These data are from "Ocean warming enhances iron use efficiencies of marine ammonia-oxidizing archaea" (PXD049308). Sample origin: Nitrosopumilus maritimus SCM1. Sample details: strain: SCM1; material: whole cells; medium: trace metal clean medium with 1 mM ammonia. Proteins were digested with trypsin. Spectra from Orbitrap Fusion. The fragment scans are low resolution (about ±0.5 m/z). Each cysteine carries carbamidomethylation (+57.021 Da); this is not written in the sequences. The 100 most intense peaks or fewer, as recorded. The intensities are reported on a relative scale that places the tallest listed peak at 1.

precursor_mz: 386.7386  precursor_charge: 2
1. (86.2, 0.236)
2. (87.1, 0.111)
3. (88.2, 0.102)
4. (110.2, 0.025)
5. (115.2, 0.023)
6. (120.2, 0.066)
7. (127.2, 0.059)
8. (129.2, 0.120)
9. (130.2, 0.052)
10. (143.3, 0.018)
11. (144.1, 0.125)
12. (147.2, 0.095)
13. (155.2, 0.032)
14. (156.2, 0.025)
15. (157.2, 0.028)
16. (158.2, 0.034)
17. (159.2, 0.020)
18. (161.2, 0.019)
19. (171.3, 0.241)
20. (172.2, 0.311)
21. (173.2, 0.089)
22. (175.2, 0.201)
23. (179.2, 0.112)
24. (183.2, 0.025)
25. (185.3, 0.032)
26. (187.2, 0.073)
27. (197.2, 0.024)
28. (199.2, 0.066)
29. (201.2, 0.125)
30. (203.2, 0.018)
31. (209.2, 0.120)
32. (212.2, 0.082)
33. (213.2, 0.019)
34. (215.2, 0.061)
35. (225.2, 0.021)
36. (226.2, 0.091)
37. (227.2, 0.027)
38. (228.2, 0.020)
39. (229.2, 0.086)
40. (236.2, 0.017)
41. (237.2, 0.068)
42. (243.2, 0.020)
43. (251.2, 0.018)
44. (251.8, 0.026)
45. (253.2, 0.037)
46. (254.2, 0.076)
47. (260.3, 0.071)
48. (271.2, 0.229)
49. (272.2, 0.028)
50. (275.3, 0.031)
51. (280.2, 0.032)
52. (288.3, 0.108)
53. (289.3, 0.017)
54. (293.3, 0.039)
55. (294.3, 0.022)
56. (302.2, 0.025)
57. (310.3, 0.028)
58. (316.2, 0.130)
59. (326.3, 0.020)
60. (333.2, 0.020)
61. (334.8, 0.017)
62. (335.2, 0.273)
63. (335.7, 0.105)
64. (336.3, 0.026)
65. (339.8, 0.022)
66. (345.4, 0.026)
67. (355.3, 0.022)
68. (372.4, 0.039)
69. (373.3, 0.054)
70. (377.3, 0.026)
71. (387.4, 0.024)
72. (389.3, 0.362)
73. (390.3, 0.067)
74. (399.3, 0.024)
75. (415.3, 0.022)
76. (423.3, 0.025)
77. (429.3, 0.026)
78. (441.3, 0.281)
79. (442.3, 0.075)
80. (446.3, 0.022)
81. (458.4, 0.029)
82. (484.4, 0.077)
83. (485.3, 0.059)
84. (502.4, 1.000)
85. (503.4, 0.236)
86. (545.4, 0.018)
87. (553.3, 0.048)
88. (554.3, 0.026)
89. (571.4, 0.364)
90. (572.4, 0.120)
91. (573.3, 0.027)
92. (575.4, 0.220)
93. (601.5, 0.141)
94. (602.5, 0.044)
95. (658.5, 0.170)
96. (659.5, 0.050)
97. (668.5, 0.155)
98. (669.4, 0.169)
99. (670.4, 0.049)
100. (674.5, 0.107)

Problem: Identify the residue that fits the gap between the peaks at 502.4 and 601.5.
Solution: Subtraction gives 99.1, which matches the residue mass of valine (V) (99.1).

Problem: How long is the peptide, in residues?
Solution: Length: 7 residues.

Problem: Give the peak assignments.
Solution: 86.2: immonium L/I, 144.1: a2, 155.2: b2-NH3, 157.2: y1-H2O, 158.2: y1-NH3, 172.2: b2, 175.2: y1, 243.2: a3, 253.2: b3-H2O, 254.2: b3-NH3, 271.2: b3, 288.3: y2, 389.3: y3, 390.3: y3 M+1, 484.4: y4-H2O, 502.4: y4, 503.4: y4 M+1, 601.5: y5, 602.5: y5 M+1, 658.5: y6, 659.5: y6 M+1

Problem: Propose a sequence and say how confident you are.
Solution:
1. NGVLTLR 99%